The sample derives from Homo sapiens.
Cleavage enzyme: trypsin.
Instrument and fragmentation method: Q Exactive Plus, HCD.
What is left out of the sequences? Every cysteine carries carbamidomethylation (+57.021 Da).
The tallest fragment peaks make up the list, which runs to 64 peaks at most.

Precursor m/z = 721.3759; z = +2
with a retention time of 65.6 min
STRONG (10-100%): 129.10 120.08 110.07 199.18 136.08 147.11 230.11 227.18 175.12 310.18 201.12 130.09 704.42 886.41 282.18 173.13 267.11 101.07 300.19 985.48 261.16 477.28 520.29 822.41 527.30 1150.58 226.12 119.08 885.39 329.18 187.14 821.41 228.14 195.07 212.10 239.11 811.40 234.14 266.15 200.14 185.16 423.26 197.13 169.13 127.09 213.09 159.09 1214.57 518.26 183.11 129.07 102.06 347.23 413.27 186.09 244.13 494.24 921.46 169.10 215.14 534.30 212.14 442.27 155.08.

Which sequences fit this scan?
HENILGFIAADNK, probability 0.99

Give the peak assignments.
147.11 (y1) | 261.16 (y2) | 518.26 (y5) | 267.11 (b2) | 494.24 (b4) | 811.40 (b7) | 129.10 (y1-H2O) | 130.09 (y1-NH3) | 244.13 (y2-NH3) | 239.11 (a2) | 102.06 (Imm-E) | 110.07 (Imm-H) | 120.08 (Imm-F)